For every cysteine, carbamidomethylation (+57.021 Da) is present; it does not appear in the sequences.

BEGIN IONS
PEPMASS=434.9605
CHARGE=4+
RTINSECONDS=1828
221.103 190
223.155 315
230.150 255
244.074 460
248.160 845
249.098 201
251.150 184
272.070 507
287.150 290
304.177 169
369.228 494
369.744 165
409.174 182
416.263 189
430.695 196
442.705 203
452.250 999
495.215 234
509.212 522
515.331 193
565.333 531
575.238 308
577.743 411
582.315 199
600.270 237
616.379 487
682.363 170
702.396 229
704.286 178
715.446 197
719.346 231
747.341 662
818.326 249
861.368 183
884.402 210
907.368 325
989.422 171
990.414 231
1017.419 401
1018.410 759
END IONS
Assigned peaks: 248.160 [y2 +TK] | 452.250 [y4 +GF] | 565.333 [y5 +I] | 702.396 [y6 +H] | 230.150 [y2-H2O] | 272.070 [b2-NH3] | 575.238 [b4-NH3] | 704.286 [b5-NH3] | 818.326 [b6-NH3] | 409.174 [b6-H2O 2+] | 1017.419 [b8-H2O] | 1018.410 [b8-NH3] | 509.212 [b8-H2O 2+] | 577.743 [b9-H2O 2+] | 430.695 [parent-NH3 4+] | 223.155 [HI-CO internal] | 251.150 [HI internal] | 304.177 [FR internal]
Candidates, best first:
- QCFRENAEHIGFTK: strong, 90%
Molecular formula: C75H113N23O23S
Theoretical neutral mass: 1735.8100 Da
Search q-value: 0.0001
From protein: Putative ribosomal protein S29 (LMXM_28_2205, E9B042)
Location: 42-55
Taxon: Leishmania mexicana
Precursor neutral mass: 1735.813 Da
Order not fixed by the main ion series: Q1-E8, G11-F12, T13-K14

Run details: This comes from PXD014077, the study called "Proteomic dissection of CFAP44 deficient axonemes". The sample was taken from Leishmania mexicana MHOM/GT/2001/U1103. Conditions of this sample: strain: MHOM/GT/2001/U1103 Cas9 T7; material: flagellar skeletons (axonemes) of promastigotes; genotype: parental (Cas9 T7); extract: detergent- and salt-insoluble flagellar skeleton fraction. Proteins were subjected to digestion with trypsin. Instrument: Q Exactive; fragmentation: HCD.